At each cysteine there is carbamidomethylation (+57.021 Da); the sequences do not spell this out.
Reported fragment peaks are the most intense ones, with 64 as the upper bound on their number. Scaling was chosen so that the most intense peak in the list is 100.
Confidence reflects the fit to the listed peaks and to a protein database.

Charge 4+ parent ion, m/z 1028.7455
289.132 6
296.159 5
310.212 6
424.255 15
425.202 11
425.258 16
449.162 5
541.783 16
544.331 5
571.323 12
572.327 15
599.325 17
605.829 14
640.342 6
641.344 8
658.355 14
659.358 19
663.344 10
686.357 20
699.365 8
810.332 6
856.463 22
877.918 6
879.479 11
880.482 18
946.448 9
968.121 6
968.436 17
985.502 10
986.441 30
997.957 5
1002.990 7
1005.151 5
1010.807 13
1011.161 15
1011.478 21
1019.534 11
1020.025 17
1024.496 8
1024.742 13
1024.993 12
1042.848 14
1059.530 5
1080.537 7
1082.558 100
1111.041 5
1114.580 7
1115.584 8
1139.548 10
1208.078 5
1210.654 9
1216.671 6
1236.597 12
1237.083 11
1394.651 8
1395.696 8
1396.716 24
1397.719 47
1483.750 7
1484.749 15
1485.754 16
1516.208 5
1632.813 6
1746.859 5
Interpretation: [-17.0265]-QIAECCKLPTTLELGHCIIHAENDDKPEGLSPNVNR (confident)
Modified residues: cyclisation to pyroglutamate on the N-terminus
Cleavages seen: 18 of 35
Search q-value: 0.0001
Stretches of unproven order: Q1-A3, C5-K7, P9-L14, A21-D24, G29-L30, P32-R36
Annotation:
289.132 6 internal-CK
296.159 5 b3
310.212 6 n/a
424.255 15 n/a
425.202 11 b4
425.258 16 n/a
449.162 5 internal-CCK
541.783 16 y10(2+)
544.331 5 n/a
571.323 12 n/a
572.327 15 n/a
599.325 17 y5
605.829 14 y11(2+)
640.342 6 n/a
641.344 8 n/a
658.355 14 n/a
659.358 19 n/a
663.344 10 y12(2+)
686.357 20 y6
699.365 8 n/a
810.332 6 n/a
856.463 22 y8
877.918 6 y16(2+)
879.479 11 n/a
880.482 18 n/a
946.448 9 y17(2+)
968.121 6 n/a
968.436 17 b8-18
985.502 10 y9
986.441 30 b8
997.957 5 b17(2+)
1002.990 7 y18(2+)
1005.151 5 n/a
1010.807 13 b26(3+)
1011.161 15 n/a
1011.478 21 n/a
1019.534 11 n/a
1020.025 17 n/a
1024.496 8 p-17(4+)
1024.742 13 p-17(4+) M+1
1024.993 12 p-17(4+) M+2
1042.848 14 y28(3+)
1059.530 5 y19(2+)
1080.537 7 y29(3+)
1082.558 100 y10
1111.041 5 b19(2+)
1114.580 7 n/a
1115.584 8 n/a
1139.548 10 y20(2+)
1208.078 5 y21(2+)
1210.654 9 y11
1216.671 6 n/a
1236.597 12 y22(2+)
1237.083 11 n/a
1394.651 8 n/a
1395.696 8 n/a
1396.716 24 n/a
1397.719 47 n/a
1483.750 7 n/a
1484.749 15 n/a
1485.754 16 n/a
1516.208 5 n/a
1632.813 6 n/a
1746.859 5 n/a

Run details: Proteins were proteolysed with trypsin.